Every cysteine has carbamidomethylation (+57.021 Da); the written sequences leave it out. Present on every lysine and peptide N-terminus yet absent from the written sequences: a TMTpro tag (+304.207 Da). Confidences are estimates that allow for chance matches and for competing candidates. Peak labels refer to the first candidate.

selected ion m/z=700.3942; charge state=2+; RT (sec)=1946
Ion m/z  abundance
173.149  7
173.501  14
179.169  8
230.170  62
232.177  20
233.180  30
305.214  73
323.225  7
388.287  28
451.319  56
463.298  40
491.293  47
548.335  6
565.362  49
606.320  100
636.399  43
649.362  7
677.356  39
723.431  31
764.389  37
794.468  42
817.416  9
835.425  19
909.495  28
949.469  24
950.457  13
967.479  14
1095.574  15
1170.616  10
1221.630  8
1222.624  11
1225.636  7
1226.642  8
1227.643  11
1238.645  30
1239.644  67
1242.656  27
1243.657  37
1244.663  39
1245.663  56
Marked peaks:
y1 +K	451.319
y2 +N	565.362
y3 +A	636.399
y4 +S	723.431
y5 +A	794.468
y6 +D	909.495
b1 +W	491.293
b2 +D	606.320
b3 +A	677.356
b4 +S	764.389
b5 +A	835.425
b6 +N	949.469
y2-NH3	548.335
b5-H2O	817.416
a1	463.298
a3	649.362
cleaved tag	305.214
Top hit: WDASANK
Estimated confidence: 0.99
Modifications: only the fixed ones | Formula: C50[13C]14H100N12[15N]4O18 | Calculated mass: 1398.7753 Da | Error: -1.0 ppm | Measured neutral mass: 1398.774 Da | Residues the ladder does not order: none

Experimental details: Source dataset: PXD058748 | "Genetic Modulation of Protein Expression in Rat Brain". organism=Rattus norvegicus. Sample details: material: whole brain. For digestion, trypsin was used. The peptide ions were fragmented by HCD; the mass spectrometer was Orbitrap Fusion.